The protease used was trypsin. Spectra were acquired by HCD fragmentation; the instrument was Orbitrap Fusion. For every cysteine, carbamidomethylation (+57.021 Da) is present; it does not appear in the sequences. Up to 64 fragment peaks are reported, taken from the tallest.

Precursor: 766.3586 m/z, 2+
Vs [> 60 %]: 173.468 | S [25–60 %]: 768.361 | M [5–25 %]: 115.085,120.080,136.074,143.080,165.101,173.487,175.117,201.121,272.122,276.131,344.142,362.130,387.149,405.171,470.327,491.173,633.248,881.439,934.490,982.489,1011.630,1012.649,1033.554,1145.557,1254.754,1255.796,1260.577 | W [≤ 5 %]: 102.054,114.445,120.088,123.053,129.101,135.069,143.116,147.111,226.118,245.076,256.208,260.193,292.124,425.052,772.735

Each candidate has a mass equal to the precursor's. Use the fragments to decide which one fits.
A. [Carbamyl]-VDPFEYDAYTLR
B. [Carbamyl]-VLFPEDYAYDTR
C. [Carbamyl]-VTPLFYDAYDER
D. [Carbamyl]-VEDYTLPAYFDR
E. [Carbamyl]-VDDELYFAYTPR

Answer: D
Totals of matched b and y ions: 2 for A, 2 for B, 2 for C, 9 for D and 2 for E.

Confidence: probable, 90%
Fragment matches:
mz,ion
175.117,y1
768.361,y6
881.439,y7
982.489,y8
1145.557,y9
1260.577,y10
143.080,b1
272.122,b2
387.149,b3
633.248,b5-H2O
115.085,a1
102.054,imm. E
120.080,imm. F
136.074,imm. Y